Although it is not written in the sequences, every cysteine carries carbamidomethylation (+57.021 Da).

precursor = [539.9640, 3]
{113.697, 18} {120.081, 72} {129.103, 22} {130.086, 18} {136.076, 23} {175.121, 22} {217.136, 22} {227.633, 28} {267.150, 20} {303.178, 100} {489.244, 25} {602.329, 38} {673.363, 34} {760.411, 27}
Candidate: MLAFGLAAAVALADQR (good)
Modifications: none
Formula: C72H120N20O20S
Theoretical neutral mass: 1616.8708 Da
Precursor mass error: -0.4 ppm
Bond coverage: 5 of 15
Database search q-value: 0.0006
From protein: Co-chaperone DjlA N-terminal domain-containing protein (MXAN_5979, Q1CZQ9)
Position in protein: 92-107
Species: Myxococcus xanthus
Precursor neutral mass: 1616.870 Da
Residues whose order the peaks leave open: M1-V10, A13-D14
What each peak is: [(175.12, "y1"), (303.18, "y2"), (489.24, "y4"), (602.33, "y5"), (673.36, "y6"), (217.14, "a2"), (120.08, "imm. F")]

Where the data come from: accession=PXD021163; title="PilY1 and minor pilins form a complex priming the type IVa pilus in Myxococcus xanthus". This sample is of Myxococcus xanthus DK 1622 origin. Enzyme: trypsin. Measurements were performed with Q Exactive as the instrument.